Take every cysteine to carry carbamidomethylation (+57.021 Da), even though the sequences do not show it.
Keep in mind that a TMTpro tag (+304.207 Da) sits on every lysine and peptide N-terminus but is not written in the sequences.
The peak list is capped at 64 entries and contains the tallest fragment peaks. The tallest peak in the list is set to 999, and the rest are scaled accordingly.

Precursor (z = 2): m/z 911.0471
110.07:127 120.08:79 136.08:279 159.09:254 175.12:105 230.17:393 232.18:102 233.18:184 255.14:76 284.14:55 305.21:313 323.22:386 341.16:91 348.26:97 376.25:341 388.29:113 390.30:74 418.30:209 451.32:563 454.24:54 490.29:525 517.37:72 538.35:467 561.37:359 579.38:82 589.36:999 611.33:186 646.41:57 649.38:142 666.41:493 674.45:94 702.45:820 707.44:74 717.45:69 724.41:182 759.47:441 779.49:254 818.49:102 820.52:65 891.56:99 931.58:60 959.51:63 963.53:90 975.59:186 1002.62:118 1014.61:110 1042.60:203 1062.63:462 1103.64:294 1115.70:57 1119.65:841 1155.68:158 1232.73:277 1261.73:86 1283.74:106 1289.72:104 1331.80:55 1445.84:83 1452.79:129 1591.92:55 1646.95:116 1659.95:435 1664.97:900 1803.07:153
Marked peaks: 451.32 is y1 | 538.35 is y2 | 666.41 is y3 | 779.49 is y4 | 1062.63 is y6 | 1119.65 is y7 | 1232.73 is y8 | 1331.80 is y9 | 1445.84 is y10 | 376.25 is b1 | 490.29 is b2 | 589.36 is b3 | 702.45 is b4 | 759.47 is b5 | 1042.60 is b7 | 1155.68 is b8 | 1283.74 is b9 | 649.38 is y3-NH3 | 348.26 is a1 | 561.37 is a3 | 674.45 is a4 | 1014.61 is a7 | 284.14 is int(PW) | 341.16 is int(GPW) | 454.24 is int(IGPW) | 159.09 is immonium W | 305.21 is tag ion
Leading candidate: ANVIGPWIQSK - 99%
Formula: C72[13C]14H139N17[15N]4O21
Mass error: -0.5 ppm
Matched intensity: 59%
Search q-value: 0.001
From protein: Alpha-actinin-2 (LOC103049266, A0A9F2WJN7)
Organism: Python bivittatus
Order not shown by the fragments: P6-W7

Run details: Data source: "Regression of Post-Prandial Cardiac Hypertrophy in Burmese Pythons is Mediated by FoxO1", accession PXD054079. organism=Python bivittatus. Sample conditions: material: heart ventricle tissue; mixed: pooled feeding timepoints (TMT multiplex). The protease used was trypsin. Measurements were performed with Q Exactive HF-X as the instrument. The peak lists were processed by MaxQuant, which moves fragments of known charge to their 1+ m/z.